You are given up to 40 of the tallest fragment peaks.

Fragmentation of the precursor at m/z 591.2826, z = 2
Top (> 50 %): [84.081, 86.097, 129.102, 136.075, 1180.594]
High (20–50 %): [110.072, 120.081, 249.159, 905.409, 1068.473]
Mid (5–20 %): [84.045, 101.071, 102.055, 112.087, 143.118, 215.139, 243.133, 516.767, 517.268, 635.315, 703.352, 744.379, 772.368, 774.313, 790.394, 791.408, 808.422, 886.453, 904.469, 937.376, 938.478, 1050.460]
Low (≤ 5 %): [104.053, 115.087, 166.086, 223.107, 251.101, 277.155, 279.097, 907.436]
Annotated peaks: y5 (703.352); y7 (905.409); y8 (1068.473); b2 (277.155); b5 (635.315); b6 (772.368); b8 (1050.460); a2 (249.159); a6 (744.379); internal YS-CO (223.107); internal YS (251.101); internal YD (279.097); immonium L/I (86.097); immonium H (110.072); immonium R-NH3 (112.087); immonium Y (136.075)
Match: LYSDRHYDL
Assignment confidence: 0.99
Chemical formula: C53H76N14O17 | Calculated mass: 1180.5513 Da | Matched intensity: 50% | Cleavages seen: 6 of 8 | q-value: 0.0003 | Protein's organism: Homo sapiens

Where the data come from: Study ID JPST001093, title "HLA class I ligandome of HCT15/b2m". Derived from Homo sapiens. HLA class I complexes immunoprecipitated from cells with W6/32 antibody; bound peptides eluted and analysed by LC-MS/MS on a Q Exactive. There was no protease digestion in this experiment. Mass spectrometer: Q Exactive.